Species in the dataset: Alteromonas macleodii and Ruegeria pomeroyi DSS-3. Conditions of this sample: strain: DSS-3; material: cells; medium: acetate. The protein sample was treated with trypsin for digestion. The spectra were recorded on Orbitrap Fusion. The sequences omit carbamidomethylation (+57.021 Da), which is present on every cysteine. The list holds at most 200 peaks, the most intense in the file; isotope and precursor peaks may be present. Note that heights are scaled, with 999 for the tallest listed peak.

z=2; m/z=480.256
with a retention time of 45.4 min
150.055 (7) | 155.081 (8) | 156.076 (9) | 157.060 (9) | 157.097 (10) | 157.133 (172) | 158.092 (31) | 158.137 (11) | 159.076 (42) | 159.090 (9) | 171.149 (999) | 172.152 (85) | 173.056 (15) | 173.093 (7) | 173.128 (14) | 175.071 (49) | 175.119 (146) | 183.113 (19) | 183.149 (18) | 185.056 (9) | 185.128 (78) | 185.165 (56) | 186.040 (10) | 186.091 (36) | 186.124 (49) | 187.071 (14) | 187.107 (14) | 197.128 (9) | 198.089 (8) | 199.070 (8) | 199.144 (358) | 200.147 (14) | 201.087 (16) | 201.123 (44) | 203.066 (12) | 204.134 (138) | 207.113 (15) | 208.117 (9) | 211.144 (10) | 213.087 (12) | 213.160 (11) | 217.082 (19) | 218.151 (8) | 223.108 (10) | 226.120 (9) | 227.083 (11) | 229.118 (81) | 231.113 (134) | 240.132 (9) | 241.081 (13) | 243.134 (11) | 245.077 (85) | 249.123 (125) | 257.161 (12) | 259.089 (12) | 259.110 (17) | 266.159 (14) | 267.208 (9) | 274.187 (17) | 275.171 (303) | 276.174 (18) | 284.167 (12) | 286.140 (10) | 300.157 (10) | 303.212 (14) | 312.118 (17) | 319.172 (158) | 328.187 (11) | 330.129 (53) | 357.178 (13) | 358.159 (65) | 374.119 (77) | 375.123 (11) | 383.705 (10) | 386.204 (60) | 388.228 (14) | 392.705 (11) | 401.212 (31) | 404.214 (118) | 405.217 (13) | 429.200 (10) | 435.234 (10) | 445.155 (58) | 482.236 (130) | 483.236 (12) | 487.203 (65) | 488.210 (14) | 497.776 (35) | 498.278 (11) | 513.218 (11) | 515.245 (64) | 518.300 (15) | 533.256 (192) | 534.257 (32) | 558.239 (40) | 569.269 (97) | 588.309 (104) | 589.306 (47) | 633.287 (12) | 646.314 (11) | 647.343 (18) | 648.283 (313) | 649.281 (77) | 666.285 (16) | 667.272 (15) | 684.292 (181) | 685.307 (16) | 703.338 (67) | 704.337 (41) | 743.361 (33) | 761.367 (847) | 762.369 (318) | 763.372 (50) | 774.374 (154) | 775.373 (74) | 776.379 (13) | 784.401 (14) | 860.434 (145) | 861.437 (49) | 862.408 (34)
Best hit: VVLDEEAGK 99%
Monoisotopic mass: 958.4971 Da
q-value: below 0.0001
Protein's organism: Ruegeria pomeroyi
Precursor neutral mass: 958.497 Da
Residues whose order the peaks leave open: G8-K9
Peaks accounted for: 204.134 [y2] | 275.171 [y3] | 404.214 [y4] | 533.256 [y5] | 648.283 [y6] | 761.367 [y7] | 860.434 [y8] | 199.144 [b2] | 186.124 [y2-H2O] | 187.107 [y2-NH3] | 257.161 [y3-H2O] | 386.204 [y4-H2O] | 515.245 [y5-H2O] | 743.361 [y7-H2O] | 171.149 [a2] | 173.093 [internal EA-CO] | 185.165 [internal VL-CO] | 201.087 [internal EA] | 201.123 [internal LD-CO] | 213.160 [internal VL] | 217.082 [internal DE-CO] | 229.118 [internal LD] | 245.077 [internal DE] | 312.118 [internal EEA-H2O] | 328.187 [internal VLD] | 330.129 [internal EEA] | 358.159 [internal LDE] | 374.119 [internal DEE] | 445.155 [internal DEEA] | 487.203 [internal LDEE] | 172.152 [a2+i] | 200.147 [b2+i] | 276.174 [y3+i] | 375.123 [internal DEE+i] | 405.217 [y4+i] | 488.210 [internal LDEE+i] | 534.257 [y5+i] | 649.281 [y6+i] | 762.369 [y7+i] | 763.372 [y7+2i] | 861.437 [y8+i]
Likely interfering peptide: ALADAENVR (2+), giving 175.119 [y1] | 185.128 [b2] | 274.187 [y2] | 388.228 [y3] | 588.309 [y5] | 703.338 [y6] | 774.374 [y7]